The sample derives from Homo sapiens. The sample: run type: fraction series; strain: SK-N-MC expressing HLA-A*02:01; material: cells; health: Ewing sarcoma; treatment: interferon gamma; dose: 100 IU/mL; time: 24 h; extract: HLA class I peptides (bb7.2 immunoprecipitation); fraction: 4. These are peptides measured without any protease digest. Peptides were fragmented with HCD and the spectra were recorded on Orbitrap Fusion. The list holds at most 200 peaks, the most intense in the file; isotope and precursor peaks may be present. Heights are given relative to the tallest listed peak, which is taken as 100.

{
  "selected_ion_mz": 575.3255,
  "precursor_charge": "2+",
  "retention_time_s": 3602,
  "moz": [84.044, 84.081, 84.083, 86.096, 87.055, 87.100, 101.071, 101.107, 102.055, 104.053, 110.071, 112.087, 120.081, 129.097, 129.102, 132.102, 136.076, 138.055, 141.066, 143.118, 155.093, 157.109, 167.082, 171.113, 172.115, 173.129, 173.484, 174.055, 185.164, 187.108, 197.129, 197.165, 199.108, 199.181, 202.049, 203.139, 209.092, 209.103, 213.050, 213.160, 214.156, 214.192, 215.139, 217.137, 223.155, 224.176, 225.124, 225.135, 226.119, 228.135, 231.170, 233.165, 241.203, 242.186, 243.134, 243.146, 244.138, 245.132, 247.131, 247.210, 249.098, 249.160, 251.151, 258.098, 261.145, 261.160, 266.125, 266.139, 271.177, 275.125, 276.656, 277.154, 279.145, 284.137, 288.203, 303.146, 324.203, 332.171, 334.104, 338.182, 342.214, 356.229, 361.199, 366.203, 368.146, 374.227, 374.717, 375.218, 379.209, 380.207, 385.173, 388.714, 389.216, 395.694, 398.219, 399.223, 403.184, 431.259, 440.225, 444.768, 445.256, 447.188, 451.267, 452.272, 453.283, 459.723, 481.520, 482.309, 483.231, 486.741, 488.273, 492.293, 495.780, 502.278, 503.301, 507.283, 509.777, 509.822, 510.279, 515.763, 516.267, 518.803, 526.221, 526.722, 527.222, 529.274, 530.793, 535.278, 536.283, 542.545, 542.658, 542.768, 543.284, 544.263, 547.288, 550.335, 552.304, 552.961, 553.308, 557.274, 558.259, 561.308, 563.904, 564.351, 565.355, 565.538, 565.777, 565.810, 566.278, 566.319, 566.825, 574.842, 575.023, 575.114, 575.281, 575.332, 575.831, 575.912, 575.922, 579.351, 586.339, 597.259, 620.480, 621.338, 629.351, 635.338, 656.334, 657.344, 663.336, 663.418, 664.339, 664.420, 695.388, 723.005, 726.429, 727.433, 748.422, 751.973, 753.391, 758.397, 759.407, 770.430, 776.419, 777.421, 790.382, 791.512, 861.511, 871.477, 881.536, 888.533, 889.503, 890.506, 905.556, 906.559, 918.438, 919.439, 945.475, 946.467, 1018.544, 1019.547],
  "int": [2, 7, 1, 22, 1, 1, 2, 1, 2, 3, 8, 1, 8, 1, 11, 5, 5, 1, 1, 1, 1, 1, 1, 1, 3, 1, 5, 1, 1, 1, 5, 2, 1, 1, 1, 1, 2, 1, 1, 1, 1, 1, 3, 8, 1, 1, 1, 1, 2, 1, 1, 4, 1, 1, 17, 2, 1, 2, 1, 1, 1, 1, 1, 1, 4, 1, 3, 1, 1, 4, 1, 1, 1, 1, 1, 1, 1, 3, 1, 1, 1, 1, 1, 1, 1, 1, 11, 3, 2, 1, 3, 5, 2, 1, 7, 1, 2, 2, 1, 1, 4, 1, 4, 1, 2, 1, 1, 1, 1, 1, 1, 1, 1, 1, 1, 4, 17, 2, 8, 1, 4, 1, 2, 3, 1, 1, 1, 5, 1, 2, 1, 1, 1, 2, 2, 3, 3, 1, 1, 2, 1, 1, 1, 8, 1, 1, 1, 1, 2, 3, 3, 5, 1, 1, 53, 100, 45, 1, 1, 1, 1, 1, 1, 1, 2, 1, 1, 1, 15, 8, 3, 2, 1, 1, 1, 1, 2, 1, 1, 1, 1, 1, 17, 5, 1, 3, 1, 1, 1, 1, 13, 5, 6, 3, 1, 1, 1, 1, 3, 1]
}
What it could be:
- FIHHQIIEL | 99%
Chemical formula: C55H84N14O13 | Error: +1.9 ppm | Intensity explained: 34% | Bonds covered: 7 of 8 | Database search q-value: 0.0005 | Species: Homo sapiens | Neutral mass: 1148.636 Da
Peak labels:
* 84.044 = Imm-E-H2O
* 86.096 = Imm-L/I
* 87.100 = Imm-L/I isotope
* 101.071 = Imm-Q
* 102.055 = Imm-E
* 110.071 = Imm-H
* 120.081 = Imm-F
* 132.102 = y1
* 223.155 = int. IH-CO
* 233.165 = a2
* 243.134 = y2-H2O
* 243.146 = b2-H2O
* 244.138 = y2-H2O isotope
* 247.131 = int. HH-CO
* 251.151 = int. IH
* 261.145 = y2
* 261.160 = b2
* 266.125 = int. HQ
* 275.125 = int. HH
* 332.171 = b5 2+
* 374.227 = y3
* 379.209 = int. HQI
* 380.207 = b3-H2O
* 388.714 = b6 2+
* 389.216 = b6 2+ isotope
* 398.219 = b3
* 399.223 = b3 isotope
* 403.184 = int. HHQ
* 445.256 = b7 2+
* 492.293 = int. HQII
* 507.283 = a4
* 509.777 = b8 2+
* 510.279 = b8 2+ isotope
* 516.267 = int. IHHQ
* 535.278 = b4
* 536.283 = b4 isotope
* 566.319 = precursor-H2O 2+
* 566.825 = precursor-H2O 2+ isotope
* 635.338 = a5
* 663.336 = b5
* 664.339 = b5 isotope
* 748.422 = a6
* 776.419 = b6
* 777.421 = b6 isotope
* 861.511 = a7
* 889.503 = b7
* 890.506 = b7 isotope
* 1018.544 = b8
* 1019.547 = b8 isotope